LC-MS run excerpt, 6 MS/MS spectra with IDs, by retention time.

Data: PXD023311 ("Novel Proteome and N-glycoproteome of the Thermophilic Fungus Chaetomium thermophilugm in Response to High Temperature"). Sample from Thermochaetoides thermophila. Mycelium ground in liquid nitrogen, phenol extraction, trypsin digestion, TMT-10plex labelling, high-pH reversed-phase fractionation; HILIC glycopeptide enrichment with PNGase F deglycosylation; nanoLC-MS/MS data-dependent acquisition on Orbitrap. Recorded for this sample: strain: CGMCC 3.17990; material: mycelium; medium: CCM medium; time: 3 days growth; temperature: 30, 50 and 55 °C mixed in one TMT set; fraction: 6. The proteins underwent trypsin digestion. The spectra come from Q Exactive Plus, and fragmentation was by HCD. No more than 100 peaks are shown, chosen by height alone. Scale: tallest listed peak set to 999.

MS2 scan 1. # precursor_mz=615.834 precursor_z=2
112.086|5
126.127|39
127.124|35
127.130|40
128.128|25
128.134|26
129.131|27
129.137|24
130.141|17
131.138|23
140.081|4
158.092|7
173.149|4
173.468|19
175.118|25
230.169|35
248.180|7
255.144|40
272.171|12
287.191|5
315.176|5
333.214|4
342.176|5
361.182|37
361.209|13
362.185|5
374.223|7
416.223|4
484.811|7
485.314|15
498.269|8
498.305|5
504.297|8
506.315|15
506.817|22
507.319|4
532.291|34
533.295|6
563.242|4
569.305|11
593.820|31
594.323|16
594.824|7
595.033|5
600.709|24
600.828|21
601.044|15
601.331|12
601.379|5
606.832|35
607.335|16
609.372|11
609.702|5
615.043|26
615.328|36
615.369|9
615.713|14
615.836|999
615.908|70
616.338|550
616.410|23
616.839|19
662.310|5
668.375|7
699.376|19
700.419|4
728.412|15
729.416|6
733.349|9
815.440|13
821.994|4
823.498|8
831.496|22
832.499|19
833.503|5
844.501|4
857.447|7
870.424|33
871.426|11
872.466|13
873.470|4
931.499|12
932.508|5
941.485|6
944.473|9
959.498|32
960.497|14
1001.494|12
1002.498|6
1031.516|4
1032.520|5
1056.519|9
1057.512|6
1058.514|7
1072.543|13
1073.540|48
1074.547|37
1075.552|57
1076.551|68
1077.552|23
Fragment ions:
112.086 → immonium R-NH3
126.127 → tag reporter
127.124 → tag reporter
127.130 → tag reporter
128.128 → tag reporter
128.134 → tag reporter
129.131 → tag reporter
129.137 → tag reporter
130.141 → tag reporter
131.138 → tag reporter
158.092 → y(1)-NH3
175.118 → y(1)
230.169 → intact tag
255.144 → y(2)-NH3
272.171 → y(2)
287.191 → b(1)
342.176 → y(3)-NH3
374.223 → b(2)
416.223 → y(4)
504.297 → a(4)
532.291 → b(4)
533.295 → b(4)+i
606.832 → precursor-H2O(2+)
607.335 → precursor-H2O(2+)+i
615.836 → precursor(2+)
616.338 → precursor(2+)+i
616.839 → precursor(2+)+2i
699.376 → y(7)
700.419 → a(6)
728.412 → b(6)
729.416 → b(6)+i
815.440 → b(7)
857.447 → y(9)
872.466 → b(8)
873.470 → b(8)+i
931.499 → a(9)
932.508 → a(9)+i
941.485 → b(9)-H2O
944.473 → y(10)
959.498 → b(9)
960.497 → b(9)+i
Possible sequences:
1) (+229.16)-GSGTPVSGSPR 99%
From protein: Uncharacterized protein (CTHT_0067230, G0SGQ9); Organism: Chaetomium thermophilum; Measured neutral mass: 1229.653 Da

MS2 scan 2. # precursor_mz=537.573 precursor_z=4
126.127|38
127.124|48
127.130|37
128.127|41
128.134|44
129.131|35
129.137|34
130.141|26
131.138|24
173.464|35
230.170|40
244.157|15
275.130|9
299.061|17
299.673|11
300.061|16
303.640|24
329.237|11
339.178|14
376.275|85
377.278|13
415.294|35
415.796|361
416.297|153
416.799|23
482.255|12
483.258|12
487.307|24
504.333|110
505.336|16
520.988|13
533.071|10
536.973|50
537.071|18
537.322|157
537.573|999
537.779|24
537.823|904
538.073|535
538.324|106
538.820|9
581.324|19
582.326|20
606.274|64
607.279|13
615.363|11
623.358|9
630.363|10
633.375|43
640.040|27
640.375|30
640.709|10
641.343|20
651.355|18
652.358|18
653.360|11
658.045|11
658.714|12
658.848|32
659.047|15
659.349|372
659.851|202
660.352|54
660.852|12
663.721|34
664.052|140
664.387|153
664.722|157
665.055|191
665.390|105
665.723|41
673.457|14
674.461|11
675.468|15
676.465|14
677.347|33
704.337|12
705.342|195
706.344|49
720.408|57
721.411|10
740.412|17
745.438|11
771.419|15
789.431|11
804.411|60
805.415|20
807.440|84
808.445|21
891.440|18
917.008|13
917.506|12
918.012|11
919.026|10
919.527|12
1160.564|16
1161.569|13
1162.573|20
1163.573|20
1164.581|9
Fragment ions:
126.127 → tag reporter
127.124 → tag reporter
127.130 → tag reporter
128.127 → tag reporter
128.134 → tag reporter
129.131 → tag reporter
129.137 → tag reporter
130.141 → tag reporter
131.138 → tag reporter
230.170 → intact tag
329.237 → b(1)
376.275 → y(1)
377.278 → y(1)+i
415.796 → y(3)(2+)
416.297 → y(3)(2+)+i
416.799 → y(3)(2+)+2i
520.988 → y(7)(3+)
533.071 → precursor-H2O(4+)
537.573 → precursor(4+)
537.823 → precursor(4+)+i
538.073 → precursor(4+)+2i
538.324 → precursor(4+)+3i
659.349 → b(7)(2+)
659.851 → b(7)(2+)+i
660.352 → b(7)(2+)+2i
660.852 → b(7)(2+)+3i
Possible sequences:
1) (+229.16)-VEEK(+229.16)EEDPK(+229.16)K(+229.16) 95%
From protein: glycine--tRNA ligase (CTHT_0023340, G0S4S3); Organism: Chaetomium thermophilum; Measured neutral mass: 2146.263 Da

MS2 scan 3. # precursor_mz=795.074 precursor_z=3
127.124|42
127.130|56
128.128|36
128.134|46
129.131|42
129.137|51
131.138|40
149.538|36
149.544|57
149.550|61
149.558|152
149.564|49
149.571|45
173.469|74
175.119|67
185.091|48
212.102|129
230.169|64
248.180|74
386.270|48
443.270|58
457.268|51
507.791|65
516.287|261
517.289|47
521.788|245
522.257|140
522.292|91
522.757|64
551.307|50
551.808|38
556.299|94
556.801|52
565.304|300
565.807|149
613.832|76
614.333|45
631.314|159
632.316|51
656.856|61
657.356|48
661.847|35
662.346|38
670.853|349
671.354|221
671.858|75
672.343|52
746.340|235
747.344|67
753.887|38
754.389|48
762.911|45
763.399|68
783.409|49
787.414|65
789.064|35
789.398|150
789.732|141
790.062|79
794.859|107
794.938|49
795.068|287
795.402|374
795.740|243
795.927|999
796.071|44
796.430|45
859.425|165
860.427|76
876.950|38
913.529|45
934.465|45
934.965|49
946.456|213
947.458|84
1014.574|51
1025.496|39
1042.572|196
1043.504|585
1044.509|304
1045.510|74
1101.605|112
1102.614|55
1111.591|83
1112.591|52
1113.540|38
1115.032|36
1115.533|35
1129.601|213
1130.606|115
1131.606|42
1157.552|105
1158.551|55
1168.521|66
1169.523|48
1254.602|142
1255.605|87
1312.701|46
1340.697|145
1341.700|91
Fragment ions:
127.124 → tag reporter
127.130 → tag reporter
128.128 → tag reporter
128.134 → tag reporter
129.131 → tag reporter
129.137 → tag reporter
131.138 → tag reporter
175.119 → y(1)
185.091 → internal SP
212.102 → internal PN
230.169 → intact tag
386.270 → b(1)
457.268 → b(6)(2+)
516.287 → y(5)
517.289 → y(5)+i
521.788 → b(7)(2+)
522.257 → y(10)(2+)
522.292 → b(7)(2+)+i
522.757 → y(10)(2+)+i
556.299 → b(8)-H2O(2+)
556.801 → b(8)-H2O(2+)+i
565.304 → b(8)(2+)
565.807 → b(8)(2+)+i
613.832 → b(9)(2+)
614.333 → b(9)(2+)+i
631.314 → y(6)
632.316 → y(6)+i
661.847 → b(10)-H2O(2+)
662.346 → b(10)-NH3(2+)
670.853 → b(10)(2+)
671.354 → b(10)(2+)+i
671.858 → b(10)(2+)+2i
746.340 → y(7)
747.344 → y(7)+i
753.887 → b(12)-H2O(2+)
754.389 → b(12)-H2O(2+)+i
789.064 → precursor-H2O(3+)
789.398 → precursor-NH3(3+)
789.732 → precursor-NH3(3+)+i
790.062 → precursor-NH3(3+)+2i
795.068 → precursor(3+)
795.402 → precursor(3+)+i
795.740 → precursor(3+)+2i
796.071 → precursor(3+)+3i
859.425 → y(8)
860.427 → y(8)+i
876.950 → b(14)(2+)
913.529 → b(6)
934.465 → b(15)(2+)
934.965 → b(15)(2+)+i
946.456 → y(9)
947.458 → y(9)+i
1014.574 → a(7)
1025.496 → y(10)-H2O
1042.572 → b(7)
1043.504 → y(10)
1044.509 → y(10)+i
1045.510 → y(10)+2i
1101.605 → a(8)
1102.614 → a(8)+i
1111.591 → b(8)-H2O
1112.591 → b(8)-H2O+i
1129.601 → b(8)
1130.606 → b(8)+i
1131.606 → b(8)+2i
1157.552 → y(11)
1158.551 → y(11)+i
1254.602 → y(12)
1255.605 → y(12)+i
1312.701 → a(10)
1340.697 → b(10)
1341.700 → b(10)+i
Possible sequences:
1) (+229.16)-RPESTLESPNPSIDDGGLNR 99%
From protein: Uncharacterized protein (CTHT_0009480, G0S0C0); Organism: Chaetomium thermophilum; Measured neutral mass: 2382.200 Da

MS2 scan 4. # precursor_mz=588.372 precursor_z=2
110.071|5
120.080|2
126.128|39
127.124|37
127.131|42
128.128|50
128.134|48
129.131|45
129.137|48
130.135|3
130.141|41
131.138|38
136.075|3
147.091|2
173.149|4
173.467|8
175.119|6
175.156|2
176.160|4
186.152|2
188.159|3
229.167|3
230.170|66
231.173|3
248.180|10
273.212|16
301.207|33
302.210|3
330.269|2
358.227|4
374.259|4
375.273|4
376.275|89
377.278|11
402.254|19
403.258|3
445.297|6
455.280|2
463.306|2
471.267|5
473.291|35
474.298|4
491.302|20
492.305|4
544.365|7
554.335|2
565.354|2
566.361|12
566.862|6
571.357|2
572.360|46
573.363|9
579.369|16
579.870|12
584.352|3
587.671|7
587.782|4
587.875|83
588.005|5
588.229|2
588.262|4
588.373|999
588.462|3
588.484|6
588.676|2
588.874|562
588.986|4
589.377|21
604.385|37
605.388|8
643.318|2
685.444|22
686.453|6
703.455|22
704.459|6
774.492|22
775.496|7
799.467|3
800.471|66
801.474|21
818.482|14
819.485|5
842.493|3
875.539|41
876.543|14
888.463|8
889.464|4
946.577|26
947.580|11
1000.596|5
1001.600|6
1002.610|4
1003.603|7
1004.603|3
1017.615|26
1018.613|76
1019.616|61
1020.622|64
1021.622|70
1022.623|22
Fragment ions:
126.128 → tag reporter
127.124 → tag reporter
127.131 → tag reporter
128.128 → tag reporter
128.134 → tag reporter
129.131 → tag reporter
129.137 → tag reporter
130.135 → tag reporter
130.141 → tag reporter
131.138 → tag reporter
230.170 → intact tag
231.173 → intact tag+i
273.212 → a(1)
301.207 → b(1)
302.210 → b(1)+i
374.259 → a(2)
376.275 → y(1)
377.278 → y(1)+i
402.254 → b(2)
403.258 → b(2)+i
445.297 → a(3)
455.280 → b(3)-H2O
473.291 → b(3)
474.298 → b(3)+i
491.302 → y(2)
492.305 → y(2)+i
544.365 → a(4)
572.360 → b(4)
573.363 → b(4)+i
579.369 → precursor-H2O(2+)
579.870 → precursor-H2O(2+)+i
588.373 → precursor(2+)
604.385 → y(3)
605.388 → y(3)+i
685.444 → b(5)
686.453 → b(5)+i
703.455 → y(4)
704.459 → y(4)+i
774.492 → y(5)
775.496 → y(5)+i
800.471 → b(6)
801.474 → b(6)+i
875.539 → y(6)
876.543 → y(6)+i
Possible sequences:
1) (+229.16)-ATAVLDK(+229.16) 99%
From protein: Thioesterase domain-containing protein (CTHT_0044730, G0S966); Organism: Chaetomium thermophilum; Measured neutral mass: 1174.729 Da

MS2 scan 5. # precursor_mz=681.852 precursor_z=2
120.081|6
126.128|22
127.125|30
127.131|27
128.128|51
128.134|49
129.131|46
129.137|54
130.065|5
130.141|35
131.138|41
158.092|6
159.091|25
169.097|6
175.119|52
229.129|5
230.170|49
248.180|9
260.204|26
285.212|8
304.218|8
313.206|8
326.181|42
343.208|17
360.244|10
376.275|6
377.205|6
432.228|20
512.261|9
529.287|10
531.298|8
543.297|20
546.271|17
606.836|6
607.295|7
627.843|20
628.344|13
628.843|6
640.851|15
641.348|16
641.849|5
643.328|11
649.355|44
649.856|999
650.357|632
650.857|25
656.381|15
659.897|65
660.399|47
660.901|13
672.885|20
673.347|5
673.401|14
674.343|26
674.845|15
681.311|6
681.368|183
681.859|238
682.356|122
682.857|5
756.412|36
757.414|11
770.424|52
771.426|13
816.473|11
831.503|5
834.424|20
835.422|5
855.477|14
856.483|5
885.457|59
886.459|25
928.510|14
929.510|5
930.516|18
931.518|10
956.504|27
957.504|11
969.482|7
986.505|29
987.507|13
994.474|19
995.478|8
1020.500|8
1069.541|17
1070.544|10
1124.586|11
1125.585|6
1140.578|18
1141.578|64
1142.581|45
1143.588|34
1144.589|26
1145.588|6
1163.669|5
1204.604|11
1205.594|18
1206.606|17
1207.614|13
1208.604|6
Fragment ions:
126.128 → tag reporter
127.125 → tag reporter
127.131 → tag reporter
128.128 → tag reporter
128.134 → tag reporter
129.131 → tag reporter
129.137 → tag reporter
130.141 → tag reporter
131.138 → tag reporter
158.092 → y(1)-NH3
159.091 → immonium W
175.119 → y(1)
229.129 → y(2)-NH3
230.170 → intact tag
326.181 → y(3)-NH3
343.208 → y(3)
377.205 → b(1)
512.261 → y(4)-NH3
529.287 → y(4)
543.297 → b(3)-CH4SO
607.295 → b(3)
643.328 → y(5)
649.856 → precursor-CH4SO(2+)
650.357 → precursor-CH4SO(2+)+i
650.857 → precursor-CH4SO(2+)+2i
656.381 → b(4)-CH4SO
673.347 → precursor-NH3(2+)
681.859 → precursor(2+)
682.356 → precursor(2+)+i
682.857 → precursor(2+)+2i
756.412 → y(6)
757.414 → y(6)+i
770.424 → b(5)-CH4SO
771.426 → b(5)-CH4SO+i
834.424 → b(5)
835.422 → b(5)+i
885.457 → y(7)
886.459 → y(7)+i
956.504 → b(6)-CH4SO
957.504 → b(6)-CH4SO+i
969.482 → y(8)-NH3
986.505 → y(8)
987.507 → y(8)+i
1020.500 → b(6)
1124.586 → b(8)-CH4SO
1125.585 → b(8)-CH4SO+i
Possible sequences:
1) (+229.16)-M(+15.99)TELNWPAR 90%
From protein: Trehalose synthase-like protein (CTHT_0019540, G0S338); Organism: Chaetomium thermophilum; Measured neutral mass: 1361.689 Da
Likely also present: (+229.16)-SDNPLVFQGR/2 at m/z 681.37, with b(2) 432.228, b(3) 546.271, y(7) 816.473, b(6) 855.477, y(8) 930.516

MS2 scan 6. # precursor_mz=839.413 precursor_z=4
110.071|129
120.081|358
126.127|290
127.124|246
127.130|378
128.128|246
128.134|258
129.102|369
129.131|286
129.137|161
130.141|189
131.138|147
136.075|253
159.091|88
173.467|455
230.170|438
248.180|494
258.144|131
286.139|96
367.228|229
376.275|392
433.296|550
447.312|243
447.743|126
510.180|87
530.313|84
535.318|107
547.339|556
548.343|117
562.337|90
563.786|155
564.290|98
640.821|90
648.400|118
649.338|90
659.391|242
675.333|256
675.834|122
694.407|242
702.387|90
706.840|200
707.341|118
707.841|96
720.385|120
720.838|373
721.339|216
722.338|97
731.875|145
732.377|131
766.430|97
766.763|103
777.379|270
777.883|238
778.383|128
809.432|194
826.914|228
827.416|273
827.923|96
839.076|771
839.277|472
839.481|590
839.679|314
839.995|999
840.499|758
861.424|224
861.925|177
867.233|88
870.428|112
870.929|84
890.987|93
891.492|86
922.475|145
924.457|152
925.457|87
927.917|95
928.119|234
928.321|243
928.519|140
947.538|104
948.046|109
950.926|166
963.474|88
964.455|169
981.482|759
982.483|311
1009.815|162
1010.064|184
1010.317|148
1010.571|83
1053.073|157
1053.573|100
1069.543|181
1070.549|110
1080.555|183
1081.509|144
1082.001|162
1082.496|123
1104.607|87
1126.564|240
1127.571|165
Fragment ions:
110.071 → immonium H
120.081 → immonium F
126.127 → tag reporter
127.124 → tag reporter
127.130 → tag reporter
128.128 → tag reporter
128.134 → tag reporter
129.131 → tag reporter
129.137 → tag reporter
130.141 → tag reporter
131.138 → tag reporter
136.075 → immonium Y
230.170 → intact tag
367.228 → b(1)
376.275 → y(1)
433.296 → y(2)
530.313 → y(3)-NH3
535.318 → b(3)
547.339 → y(3)
548.343 → y(3)+i
563.786 → b(9)(2+)
564.290 → b(9)(2+)+i
640.821 → b(11)(2+)
648.400 → b(4)
694.407 → y(4)
720.838 → b(12)(2+)
721.339 → b(12)(2+)+i
777.379 → b(13)(2+)
777.883 → b(13)(2+)+i
778.383 → b(13)(2+)+2i
809.432 → y(5)
826.914 → b(14)(2+)
827.416 → b(14)(2+)+i
827.923 → b(14)(2+)+2i
861.424 → b(15)-H2O(2+)
861.925 → b(15)-H2O(2+)+i
870.428 → b(15)(2+)
870.929 → b(15)(2+)+i
922.475 → b(7)
924.457 → y(6)
925.457 → y(6)+i
963.474 → y(7)-H2O
964.455 → y(7)-NH3
981.482 → y(7)
982.483 → y(7)+i
1069.543 → b(8)
1070.549 → b(8)+i
1080.555 → y(8)
1081.509 → b(19)(2+)
1082.001 → b(19)(2+)+i
1082.496 → b(19)(2+)+2i
1126.564 → b(9)
1127.571 → b(9)+i
Possible sequences:
1) (+229.16)-HPALGGC(+57.02)FGPGC(+57.02)LVSYGSDLVGDDFNGK(+229.16) 99%
From protein: Serine-type endopeptidase-like protein (CTHT_0039850, G0S8P3); Organism: Chaetomium thermophilum; Measured neutral mass: 3353.623 Da